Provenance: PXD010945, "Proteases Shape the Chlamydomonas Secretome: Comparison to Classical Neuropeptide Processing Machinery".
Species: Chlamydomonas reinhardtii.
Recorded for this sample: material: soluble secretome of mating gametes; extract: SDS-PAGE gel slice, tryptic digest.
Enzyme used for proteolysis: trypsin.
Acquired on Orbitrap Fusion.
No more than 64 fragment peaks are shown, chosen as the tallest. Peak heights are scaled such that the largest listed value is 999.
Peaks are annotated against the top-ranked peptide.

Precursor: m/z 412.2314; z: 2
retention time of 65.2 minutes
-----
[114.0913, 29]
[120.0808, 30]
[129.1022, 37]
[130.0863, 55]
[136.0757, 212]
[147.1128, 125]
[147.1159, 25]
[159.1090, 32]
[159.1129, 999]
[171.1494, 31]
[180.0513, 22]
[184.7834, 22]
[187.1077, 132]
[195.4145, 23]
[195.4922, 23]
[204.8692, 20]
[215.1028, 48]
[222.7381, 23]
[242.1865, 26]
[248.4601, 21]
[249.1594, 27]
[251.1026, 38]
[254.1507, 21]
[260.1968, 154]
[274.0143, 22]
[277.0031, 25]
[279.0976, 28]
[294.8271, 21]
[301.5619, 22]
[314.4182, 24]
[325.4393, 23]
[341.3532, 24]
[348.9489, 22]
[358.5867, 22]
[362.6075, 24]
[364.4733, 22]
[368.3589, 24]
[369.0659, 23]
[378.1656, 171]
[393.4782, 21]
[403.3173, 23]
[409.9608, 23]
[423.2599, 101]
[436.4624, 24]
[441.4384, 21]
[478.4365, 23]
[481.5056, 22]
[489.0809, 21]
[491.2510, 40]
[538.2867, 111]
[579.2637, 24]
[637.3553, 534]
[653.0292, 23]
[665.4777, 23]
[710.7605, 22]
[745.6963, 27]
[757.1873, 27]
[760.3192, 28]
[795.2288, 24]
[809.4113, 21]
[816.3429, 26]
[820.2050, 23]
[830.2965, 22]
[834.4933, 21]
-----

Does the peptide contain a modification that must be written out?
No modifications to list.

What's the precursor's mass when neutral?
With 1.00728 as the proton mass, (m/z − 1.00728) × 2 = 822.448 Da.

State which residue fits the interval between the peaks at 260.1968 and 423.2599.
The spacing of 163.0631 matches tyrosine (Y), whose residue mass is 163.0633.

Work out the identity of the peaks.
y1 (147.1128), y2 (260.1968), y3 (423.2599), y4 (538.2867), y5 (637.3553), b2 (187.1077), y1-H2O (129.1022), y1-NH3 (130.0863), y2-H2O (242.1865), a2 (159.1129), int. VD (215.1028), int. DY-CO (251.1026), int. DY (279.0976), int. VDY (378.1656), int. VDYL (491.2510), imm(Y) (136.0757)

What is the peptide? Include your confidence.
1) SVVDYLK (high, 99%)

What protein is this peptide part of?
Aminoacyl-tRNA synthetase class Ia domain-containing protein (CHLRE_16g651650v5, A0A2K3CSW2), residues 153 to 159 (shared; other genes: 1).